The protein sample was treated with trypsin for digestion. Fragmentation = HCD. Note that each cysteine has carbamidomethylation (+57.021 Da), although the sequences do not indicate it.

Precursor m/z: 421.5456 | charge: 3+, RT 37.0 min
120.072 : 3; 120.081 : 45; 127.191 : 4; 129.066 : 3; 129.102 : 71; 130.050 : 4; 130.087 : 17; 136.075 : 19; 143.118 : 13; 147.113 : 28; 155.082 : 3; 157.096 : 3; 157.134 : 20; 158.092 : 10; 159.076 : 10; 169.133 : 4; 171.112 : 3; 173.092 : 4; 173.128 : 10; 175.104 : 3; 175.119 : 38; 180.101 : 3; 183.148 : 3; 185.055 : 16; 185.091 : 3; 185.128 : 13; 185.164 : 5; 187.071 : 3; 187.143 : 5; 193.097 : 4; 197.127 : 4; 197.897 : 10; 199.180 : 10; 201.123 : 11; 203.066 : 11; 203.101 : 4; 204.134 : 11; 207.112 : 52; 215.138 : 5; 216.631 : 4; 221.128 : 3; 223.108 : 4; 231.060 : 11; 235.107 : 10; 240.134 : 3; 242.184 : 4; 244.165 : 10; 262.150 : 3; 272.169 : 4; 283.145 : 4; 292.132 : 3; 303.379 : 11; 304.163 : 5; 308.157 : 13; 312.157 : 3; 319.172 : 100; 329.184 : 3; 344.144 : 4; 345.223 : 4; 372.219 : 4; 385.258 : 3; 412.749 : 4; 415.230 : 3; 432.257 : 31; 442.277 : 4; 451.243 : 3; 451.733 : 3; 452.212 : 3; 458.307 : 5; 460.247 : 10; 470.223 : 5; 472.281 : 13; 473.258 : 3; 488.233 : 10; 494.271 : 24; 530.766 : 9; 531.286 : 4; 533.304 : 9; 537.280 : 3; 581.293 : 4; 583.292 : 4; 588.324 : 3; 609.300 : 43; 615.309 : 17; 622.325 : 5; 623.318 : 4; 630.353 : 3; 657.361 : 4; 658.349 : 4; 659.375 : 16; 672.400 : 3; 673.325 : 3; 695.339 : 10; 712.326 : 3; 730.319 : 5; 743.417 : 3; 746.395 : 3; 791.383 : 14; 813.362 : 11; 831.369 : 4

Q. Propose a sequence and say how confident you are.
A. {"DDIKEETIGSR": "almost certain, 99%"}

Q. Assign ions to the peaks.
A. 319.172 is y3, 175.119 is y1, 432.257 is y4, 791.383 is y7, 203.066 is a2, 231.060 is b2, 813.362 is b7-H2O, 488.233 is KEET internal, 158.092 is y1-NH3, 460.247 is y8²⁺, 533.304 is y5, 730.319 is b6, 216.631 is y4²⁺, 831.369 is b7, 344.144 is b3, 415.230 is y4-NH3, 451.243 is y8-H2O²⁺, 262.150 is y2, 451.733 is y8-NH3²⁺

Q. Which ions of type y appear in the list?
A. y1, y2, y3, y4, y5, y7 and y8.

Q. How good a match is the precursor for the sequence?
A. The calculated value is m/z 421.5456, and the resulting error is 0.0 ppm.

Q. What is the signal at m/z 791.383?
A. m/z 791.383, ion y7, the last 7 residues (EETIGSR), charge 1+.

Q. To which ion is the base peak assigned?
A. Identity of m/z 319.172: y3 - the last 3 residues (GSR), charge 1+.